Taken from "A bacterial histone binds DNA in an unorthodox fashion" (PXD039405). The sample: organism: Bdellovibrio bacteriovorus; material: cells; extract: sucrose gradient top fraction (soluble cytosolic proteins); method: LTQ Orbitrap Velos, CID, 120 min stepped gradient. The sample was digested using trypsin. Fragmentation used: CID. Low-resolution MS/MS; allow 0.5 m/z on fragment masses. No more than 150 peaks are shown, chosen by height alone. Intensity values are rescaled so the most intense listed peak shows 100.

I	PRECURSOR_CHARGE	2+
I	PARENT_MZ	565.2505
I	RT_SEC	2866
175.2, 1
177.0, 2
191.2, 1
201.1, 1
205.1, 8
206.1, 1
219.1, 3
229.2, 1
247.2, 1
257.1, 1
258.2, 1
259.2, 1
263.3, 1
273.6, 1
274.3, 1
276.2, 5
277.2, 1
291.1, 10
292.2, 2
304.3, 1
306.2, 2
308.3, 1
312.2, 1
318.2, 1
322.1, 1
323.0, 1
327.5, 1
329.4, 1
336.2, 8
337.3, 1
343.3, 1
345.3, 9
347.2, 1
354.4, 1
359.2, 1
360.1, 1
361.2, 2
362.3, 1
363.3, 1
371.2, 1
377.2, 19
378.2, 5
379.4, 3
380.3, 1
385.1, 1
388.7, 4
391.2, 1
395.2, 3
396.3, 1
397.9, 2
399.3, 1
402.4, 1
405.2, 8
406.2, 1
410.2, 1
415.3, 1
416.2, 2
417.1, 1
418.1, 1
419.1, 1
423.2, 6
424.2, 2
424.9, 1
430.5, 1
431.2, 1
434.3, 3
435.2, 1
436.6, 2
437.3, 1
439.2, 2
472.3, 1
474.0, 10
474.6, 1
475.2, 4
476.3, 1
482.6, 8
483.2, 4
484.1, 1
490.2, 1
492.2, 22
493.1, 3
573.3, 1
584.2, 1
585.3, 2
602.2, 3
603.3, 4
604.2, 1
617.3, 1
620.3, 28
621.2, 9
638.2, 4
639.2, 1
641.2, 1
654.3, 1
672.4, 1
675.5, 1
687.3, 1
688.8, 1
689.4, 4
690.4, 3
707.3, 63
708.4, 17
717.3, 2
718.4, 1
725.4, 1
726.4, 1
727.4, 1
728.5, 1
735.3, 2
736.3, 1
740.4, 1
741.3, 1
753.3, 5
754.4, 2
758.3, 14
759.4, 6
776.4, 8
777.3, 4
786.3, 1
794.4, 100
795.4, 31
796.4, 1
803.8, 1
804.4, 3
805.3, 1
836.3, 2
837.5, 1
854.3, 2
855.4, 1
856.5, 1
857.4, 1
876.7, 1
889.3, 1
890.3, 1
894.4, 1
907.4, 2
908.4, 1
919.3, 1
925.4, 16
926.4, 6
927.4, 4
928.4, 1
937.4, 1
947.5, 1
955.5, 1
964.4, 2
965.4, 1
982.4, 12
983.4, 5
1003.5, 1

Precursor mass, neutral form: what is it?
The neutral mass is 1128.486 Da, from (m/z − 1.00728) × 2.

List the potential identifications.
FGMSSQDTTR [very high, 99%]

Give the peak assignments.
794.4: y7
707.3: y6
795.4: y7 isotope
620.3: y5
492.2: y4
377.2: y3
708.4: y6 isotope
925.4: y8
982.4: y9
345.3: y6-H2O²⁺
405.2: b4-H2O
205.1: b2
336.2: b3
776.4: y7-H2O
926.4: y8 isotope
423.2: b4
753.3: b7
378.2: y3 isotope
983.4: y9 isotope
276.2: y2
638.2: b6
603.3: y5-NH3
689.4: y6-H2O
395.2: a4
493.1: y4 isotope
177.0: a2
964.4: y9-H2O
735.3: b7-H2O
424.2: b4 isotope
754.4: b7 isotope
406.2: b4-H2O isotope
604.2: y5-NH3 isotope
639.2: b6 isotope
965.4: y9-H2O isotope